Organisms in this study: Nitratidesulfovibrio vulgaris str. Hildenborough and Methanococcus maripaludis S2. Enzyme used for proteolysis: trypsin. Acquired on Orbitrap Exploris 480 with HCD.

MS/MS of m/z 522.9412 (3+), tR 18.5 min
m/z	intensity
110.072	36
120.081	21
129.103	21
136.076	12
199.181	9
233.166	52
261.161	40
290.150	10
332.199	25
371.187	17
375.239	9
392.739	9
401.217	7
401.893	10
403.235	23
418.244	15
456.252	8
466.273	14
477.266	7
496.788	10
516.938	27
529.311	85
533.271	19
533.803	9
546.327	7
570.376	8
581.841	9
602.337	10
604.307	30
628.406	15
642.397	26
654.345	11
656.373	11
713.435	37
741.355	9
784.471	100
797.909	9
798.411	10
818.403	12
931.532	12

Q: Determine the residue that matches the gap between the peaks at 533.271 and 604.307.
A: Taking the difference yields 71.036, in agreement with alanine (A), residue mass 71.037.

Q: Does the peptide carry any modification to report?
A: None to report.

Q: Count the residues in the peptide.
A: 14 residues in total.

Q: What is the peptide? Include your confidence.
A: EAYHLLVHADGVSR (99%)

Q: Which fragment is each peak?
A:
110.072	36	Imm-H
120.081	21	n/a
129.103	21	n/a
136.076	12	Imm-Y
199.181	9	n/a
233.166	52	n/a
261.161	40	n/a
290.150	10	n/a
332.199	25	n/a
371.187	17	y7 2+
375.239	9	n/a
392.739	9	n/a
401.217	7	y4-NH3
401.893	10	y11 3+
403.235	23	n/a
418.244	15	y4
456.252	8	n/a
466.273	14	n/a
477.266	7	y9 2+
496.788	10	n/a
516.938	27	precursor-H2O 3+
529.311	85	n/a
533.271	19	y5
533.803	9	y10 2+
546.327	7	n/a
570.376	8	n/a
581.841	9	n/a
602.337	10	y11 2+
604.307	30	y6
628.406	15	n/a
642.397	26	n/a
654.345	11	n/a
656.373	11	n/a
713.435	37	n/a
741.355	9	n/a
784.471	100	n/a
797.909	9	n/a
798.411	10	n/a
818.403	12	n/a
931.532	12	n/a
Likely co-fragmented peptide: LFAAIPERK/2 at m/z 522.81, with 261.161 b2; 332.199 b3; 403.235 b4; 529.311 y4; 642.397 y5; 713.435 y6; 784.471 y7